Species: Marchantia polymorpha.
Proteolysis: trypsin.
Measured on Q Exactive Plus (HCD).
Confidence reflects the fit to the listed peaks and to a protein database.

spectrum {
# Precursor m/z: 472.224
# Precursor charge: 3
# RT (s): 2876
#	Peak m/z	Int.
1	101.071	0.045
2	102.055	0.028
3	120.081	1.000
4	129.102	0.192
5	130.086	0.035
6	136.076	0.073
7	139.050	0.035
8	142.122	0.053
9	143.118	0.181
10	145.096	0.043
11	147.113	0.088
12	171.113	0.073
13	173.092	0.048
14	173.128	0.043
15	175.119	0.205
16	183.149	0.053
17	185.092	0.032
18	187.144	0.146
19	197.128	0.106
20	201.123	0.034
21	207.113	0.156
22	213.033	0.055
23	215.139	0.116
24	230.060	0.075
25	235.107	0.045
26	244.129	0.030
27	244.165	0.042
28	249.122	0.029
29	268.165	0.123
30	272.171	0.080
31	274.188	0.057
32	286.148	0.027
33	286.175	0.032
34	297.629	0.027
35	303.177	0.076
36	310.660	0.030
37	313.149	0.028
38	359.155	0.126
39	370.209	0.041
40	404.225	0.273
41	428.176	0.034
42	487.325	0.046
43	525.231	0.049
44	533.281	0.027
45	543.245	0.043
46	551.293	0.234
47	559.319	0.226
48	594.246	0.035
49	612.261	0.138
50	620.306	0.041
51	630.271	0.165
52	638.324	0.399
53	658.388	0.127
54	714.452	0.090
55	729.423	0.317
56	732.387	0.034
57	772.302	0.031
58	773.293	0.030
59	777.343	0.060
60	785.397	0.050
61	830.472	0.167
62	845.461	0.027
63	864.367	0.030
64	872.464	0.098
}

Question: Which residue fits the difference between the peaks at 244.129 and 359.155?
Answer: The spacing of 115.026 matches aspartate (D), whose residue mass is 115.027.

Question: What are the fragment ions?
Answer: 175.12: y1; 303.18: y2; 404.23: y3; 551.29: y4; 638.32: y5; 785.40: y6; 244.13: b2; 359.16: b3; 543.25: b5; 630.27: b6; 777.34: b7; 864.37: b8; 286.15: y2-NH3; 533.28: y4-H2O; 310.66: y5-H2O++; 525.23: b5-H2O; 612.26: b6-H2O; 185.09: int(PS); 207.11: int(SF-CO); 235.11: int(SF); 249.12: int(FT); 101.07: imm Q; 120.08: imm F

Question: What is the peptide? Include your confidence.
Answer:
- KDDPSSFSFTQR	near certain

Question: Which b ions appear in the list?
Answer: b2, b3, b5, b6, b7 and b8.

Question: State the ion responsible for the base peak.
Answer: m/z 120.081 represents imm F, namely the immonium ion of phenylalanine.

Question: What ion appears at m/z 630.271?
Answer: That peak, m/z 630.271, is b6: the first 6 residues (KDDPSS), charge 1+.

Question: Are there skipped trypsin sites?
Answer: 1 missed, following K1.